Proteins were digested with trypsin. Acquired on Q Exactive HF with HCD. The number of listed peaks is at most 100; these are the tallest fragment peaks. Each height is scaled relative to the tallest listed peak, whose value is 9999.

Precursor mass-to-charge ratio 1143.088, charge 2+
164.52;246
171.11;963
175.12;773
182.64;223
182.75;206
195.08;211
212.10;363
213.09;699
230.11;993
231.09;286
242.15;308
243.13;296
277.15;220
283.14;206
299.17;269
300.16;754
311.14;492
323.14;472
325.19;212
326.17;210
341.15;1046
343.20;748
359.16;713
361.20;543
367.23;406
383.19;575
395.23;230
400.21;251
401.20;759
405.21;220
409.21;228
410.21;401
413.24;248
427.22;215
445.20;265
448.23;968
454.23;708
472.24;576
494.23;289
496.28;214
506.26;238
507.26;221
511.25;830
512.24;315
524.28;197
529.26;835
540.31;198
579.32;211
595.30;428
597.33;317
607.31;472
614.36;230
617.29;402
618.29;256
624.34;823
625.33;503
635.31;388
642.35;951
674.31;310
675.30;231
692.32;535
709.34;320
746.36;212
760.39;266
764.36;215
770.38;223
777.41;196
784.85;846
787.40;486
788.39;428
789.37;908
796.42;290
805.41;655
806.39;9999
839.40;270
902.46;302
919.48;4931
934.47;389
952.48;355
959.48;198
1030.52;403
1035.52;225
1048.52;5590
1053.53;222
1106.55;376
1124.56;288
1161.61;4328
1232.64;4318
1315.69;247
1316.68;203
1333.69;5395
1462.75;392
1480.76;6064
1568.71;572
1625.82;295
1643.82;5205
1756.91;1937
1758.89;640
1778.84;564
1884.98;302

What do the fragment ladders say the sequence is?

Taking the precursor at m/z 1143.088 with its charge of 2+, we get a neutral mass of 2284.161 Da.

From the C-terminus, the y series, with water plus one proton (19.018) as its origin:
y1 175.12: +156.10 = R
y2 361.20: +186.08 = W
y3 448.23: +87.03 = S
y4 595.30: +147.07 = F
y5 709.34: +114.04 = N
y6 806.39: +97.05 = P
y7 919.48: +113.09 = L/I
y8 1048.52: +129.04 = E
y9 1161.61: +113.09 = L/I
y10 1232.64: +71.03 = A
y11 1333.69: +101.05 = T
y12 1480.76: +147.07 = F
y13 1643.82: +163.06 = Y
y14 1756.91: +113.09 = L/I
y15 1884.98: +128.07 = Q
Taking the last y ion from MH+ leaves 400.19 = an open gap

b series | from N-terminus | start H+ (1.007):
b2 171.11: +170.10 = perhaps A + V, or G + L/I (order unknown)
b3 300.16: +129.05 = E
b4 401.20: +101.04 = T
b5 529.26: +128.06 = Q
b6 642.35: +113.09 = L/I
b7 805.41: +163.06 = Y
b8 952.48: +147.07 = F
b9 1053.53: +101.05 = T
b10 1124.56: +71.03 = A

The steps fix {170.10}ETQLYFTALELPNFSWR, where a mass stands for residues that they leave open. Leu and Ile weigh the same, so both are written L.

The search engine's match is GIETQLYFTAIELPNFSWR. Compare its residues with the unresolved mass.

170.10 Da is GI, whose residues add up to 170.106.
Calculated mass 2284.153 Da; observed 2284.161 Da.

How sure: 99%
Peak identities:
b2+	171.11
y1+	175.12
internal PN	212.10
internal TQ	230.11
internal QL	242.15
internal IE	243.13
internal LY	277.15
internal YF-CO	283.14
b3+	300.16
internal YF	311.14
internal LPN	325.19
internal ETQ-H2O	341.15
internal TQL	343.20
internal ETQ	359.16
y2+	361.20
b4-H2O+	383.19
b4+	401.20
internal QLY	405.21
y3+	448.23
internal ELPN	454.23
internal IETQ	472.24
internal TQLY	506.26
b5-H2O+	511.25
b5-NH3+	512.24
b5+	529.26
y4+	595.30
b6-H2O+	624.34
b6+	642.35
y5-NH3+	692.32
y5+	709.34
a7+	777.41
b7-H2O+	787.40
b7-NH3+	788.39
y6-NH3+	789.37
b7+	805.41
y6+	806.39
y7-NH3+	902.46
y7+	919.48
b8-H2O+	934.47
b8+	952.48
y8-H2O+	1030.52
b9-H2O+	1035.52
y8+	1048.52
b9+	1053.53
b10-H2O+	1106.55
b10+	1124.56
y9+	1161.61
y10+	1232.64
y11-H2O+	1315.69
y11+	1333.69
b13-NH3+	1462.75
y12+	1480.76
y13-H2O+	1625.82
y13+	1643.82
y14+	1756.91
y15+	1884.98